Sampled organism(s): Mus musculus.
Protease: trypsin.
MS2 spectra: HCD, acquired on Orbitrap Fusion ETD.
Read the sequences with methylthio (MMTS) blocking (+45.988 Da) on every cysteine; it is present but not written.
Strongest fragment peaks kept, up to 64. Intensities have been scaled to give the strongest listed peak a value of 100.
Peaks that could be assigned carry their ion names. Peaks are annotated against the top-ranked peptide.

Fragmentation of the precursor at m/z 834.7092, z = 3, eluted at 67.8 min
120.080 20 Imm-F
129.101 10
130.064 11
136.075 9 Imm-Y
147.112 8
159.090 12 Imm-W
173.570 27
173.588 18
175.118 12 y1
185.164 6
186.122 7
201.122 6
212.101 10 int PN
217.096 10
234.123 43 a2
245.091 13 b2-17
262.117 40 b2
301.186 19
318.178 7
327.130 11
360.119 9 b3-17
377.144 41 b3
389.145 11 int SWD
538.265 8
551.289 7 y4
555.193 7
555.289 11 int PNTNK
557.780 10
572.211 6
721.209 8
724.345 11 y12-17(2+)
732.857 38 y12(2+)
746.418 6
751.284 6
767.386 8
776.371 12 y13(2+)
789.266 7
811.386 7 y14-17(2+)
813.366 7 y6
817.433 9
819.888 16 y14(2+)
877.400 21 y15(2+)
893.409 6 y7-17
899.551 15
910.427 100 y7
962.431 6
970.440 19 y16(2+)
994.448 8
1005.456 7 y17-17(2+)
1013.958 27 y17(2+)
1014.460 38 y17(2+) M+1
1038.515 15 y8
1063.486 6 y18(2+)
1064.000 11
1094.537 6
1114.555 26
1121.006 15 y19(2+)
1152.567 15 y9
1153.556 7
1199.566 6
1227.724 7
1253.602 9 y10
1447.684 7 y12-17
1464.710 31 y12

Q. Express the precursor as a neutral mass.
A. 2501.106 Da, the result of (m/z minus 1.00728) times 3.

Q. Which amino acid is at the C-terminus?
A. Arginine, written R.

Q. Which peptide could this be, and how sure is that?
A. NFDVSWDSSPNTNKPCLNVYR, 0.99

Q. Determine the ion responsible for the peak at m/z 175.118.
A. m/z 175.118 is y1: the last residue (R), charge 1+.

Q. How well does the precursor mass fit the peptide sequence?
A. The error is -1.8 ppm relative to the theoretical m/z of 834.7107.